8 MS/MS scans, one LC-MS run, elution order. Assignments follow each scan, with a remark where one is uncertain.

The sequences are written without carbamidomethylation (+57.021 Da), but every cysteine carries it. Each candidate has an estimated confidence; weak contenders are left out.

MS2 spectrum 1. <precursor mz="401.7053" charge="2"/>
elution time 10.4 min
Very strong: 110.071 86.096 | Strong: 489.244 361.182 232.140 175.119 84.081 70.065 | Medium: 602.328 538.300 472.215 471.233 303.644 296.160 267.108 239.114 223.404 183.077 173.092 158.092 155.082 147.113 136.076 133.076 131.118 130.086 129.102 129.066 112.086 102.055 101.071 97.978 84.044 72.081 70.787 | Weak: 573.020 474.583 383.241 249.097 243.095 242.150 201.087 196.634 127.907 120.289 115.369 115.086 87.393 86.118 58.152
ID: EALQEGR
Conf.: probable
Peak labels: 84.044 (imm E-H2O), 86.096 (imm L/I), 101.071 (imm Q), 102.055 (a1), 112.086 (imm R-NH3), 158.092 (y1-NH3), 173.092 (a2), 175.119 (y1), 183.077 (b2-H2O), 201.087 (b2), 232.140 (y2), 242.150 (internal LQ), 296.160 (b3-H2O), 361.182 (y3), 471.233 (y4-H2O), 472.215 (y4-NH3), 489.244 (y4), 602.328 (y5)

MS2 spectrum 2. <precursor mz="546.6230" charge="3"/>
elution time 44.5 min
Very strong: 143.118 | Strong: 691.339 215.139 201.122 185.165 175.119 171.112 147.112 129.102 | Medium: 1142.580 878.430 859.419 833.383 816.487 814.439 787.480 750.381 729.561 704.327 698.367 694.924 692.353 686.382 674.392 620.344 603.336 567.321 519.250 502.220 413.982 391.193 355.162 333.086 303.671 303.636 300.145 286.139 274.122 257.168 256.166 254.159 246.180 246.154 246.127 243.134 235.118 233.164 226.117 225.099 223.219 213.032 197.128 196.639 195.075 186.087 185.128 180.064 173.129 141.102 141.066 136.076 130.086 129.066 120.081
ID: ELPRPVLEGQQSER
Conf.: probable
Peak labels: 175.119 (y1), 215.139 (a2), 243.134 (b2), 391.193 (y3), 502.220 (y4-NH3), 519.250 (y4), 674.392 (b6-H2O), 698.367 (y12(2+)), 704.327 (y6), 787.480 (b7-H2O), 833.383 (y7), 1142.580 (y10)

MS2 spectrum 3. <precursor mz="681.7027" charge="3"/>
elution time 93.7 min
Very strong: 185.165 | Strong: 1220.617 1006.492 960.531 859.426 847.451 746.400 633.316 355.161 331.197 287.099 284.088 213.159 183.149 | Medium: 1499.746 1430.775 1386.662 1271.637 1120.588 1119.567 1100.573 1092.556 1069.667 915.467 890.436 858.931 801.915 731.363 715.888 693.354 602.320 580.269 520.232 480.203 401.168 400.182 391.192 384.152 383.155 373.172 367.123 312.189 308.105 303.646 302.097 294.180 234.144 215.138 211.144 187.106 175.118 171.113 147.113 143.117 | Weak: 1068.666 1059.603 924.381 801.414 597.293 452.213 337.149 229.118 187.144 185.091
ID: no peptide assigned
Part of the spectrum fits: EGDVLTLLESER (2+), giving 175.118 (y1), 302.097 (b3), 391.192 (y3), 401.168 (b4), 520.232 (y4), 633.316 (y5), 746.400 (y6), 847.451 (y7), 960.531 (y8), 1059.603 (y9)

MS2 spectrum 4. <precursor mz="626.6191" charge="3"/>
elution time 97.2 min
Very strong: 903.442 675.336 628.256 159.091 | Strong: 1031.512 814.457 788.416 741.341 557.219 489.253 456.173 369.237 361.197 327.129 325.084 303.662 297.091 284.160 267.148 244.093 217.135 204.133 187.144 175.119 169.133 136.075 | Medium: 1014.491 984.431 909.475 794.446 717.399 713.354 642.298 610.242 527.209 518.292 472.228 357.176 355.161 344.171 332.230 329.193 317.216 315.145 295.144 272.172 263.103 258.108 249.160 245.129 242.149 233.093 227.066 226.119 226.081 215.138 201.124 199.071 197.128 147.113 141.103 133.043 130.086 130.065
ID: no confident match

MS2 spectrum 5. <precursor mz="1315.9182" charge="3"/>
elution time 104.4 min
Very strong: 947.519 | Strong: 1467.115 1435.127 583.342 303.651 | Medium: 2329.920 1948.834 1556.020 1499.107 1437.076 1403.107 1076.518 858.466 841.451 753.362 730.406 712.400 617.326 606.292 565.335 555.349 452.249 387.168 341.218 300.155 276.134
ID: no peptide assigned

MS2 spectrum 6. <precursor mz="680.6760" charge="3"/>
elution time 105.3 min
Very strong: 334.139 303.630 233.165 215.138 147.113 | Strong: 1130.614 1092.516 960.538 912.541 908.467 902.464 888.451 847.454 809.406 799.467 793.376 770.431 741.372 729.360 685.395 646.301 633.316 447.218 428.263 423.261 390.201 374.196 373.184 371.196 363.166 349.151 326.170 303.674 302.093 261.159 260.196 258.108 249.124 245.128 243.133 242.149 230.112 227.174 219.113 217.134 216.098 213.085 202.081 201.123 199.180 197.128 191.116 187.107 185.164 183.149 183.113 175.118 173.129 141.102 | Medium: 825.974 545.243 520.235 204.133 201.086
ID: unassigned

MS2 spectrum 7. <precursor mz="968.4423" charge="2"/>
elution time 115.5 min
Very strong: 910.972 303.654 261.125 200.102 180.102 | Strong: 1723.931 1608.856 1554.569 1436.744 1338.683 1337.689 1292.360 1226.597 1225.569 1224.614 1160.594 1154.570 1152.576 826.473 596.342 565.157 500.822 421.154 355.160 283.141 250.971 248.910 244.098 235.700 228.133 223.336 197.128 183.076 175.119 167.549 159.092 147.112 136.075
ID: unidentified

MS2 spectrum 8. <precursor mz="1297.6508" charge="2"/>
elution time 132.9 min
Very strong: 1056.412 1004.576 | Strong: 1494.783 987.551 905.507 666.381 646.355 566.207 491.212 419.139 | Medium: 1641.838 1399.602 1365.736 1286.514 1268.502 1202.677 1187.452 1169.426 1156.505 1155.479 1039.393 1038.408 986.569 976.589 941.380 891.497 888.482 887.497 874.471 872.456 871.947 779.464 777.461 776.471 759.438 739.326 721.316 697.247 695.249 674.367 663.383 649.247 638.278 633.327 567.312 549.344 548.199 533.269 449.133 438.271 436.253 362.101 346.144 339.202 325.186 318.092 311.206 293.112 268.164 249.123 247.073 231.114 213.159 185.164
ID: not identified

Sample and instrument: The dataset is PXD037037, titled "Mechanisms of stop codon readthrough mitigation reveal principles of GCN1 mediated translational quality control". Species in the dataset: Caenorhabditis elegans and Homo sapiens. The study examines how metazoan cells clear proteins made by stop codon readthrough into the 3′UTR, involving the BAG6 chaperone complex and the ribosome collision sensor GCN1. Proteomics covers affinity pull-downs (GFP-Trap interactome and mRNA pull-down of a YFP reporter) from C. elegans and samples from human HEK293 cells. The protein sample was treated with trypsin for digestion. MS/MS on Q Exactive HF, fragmentation by HCD.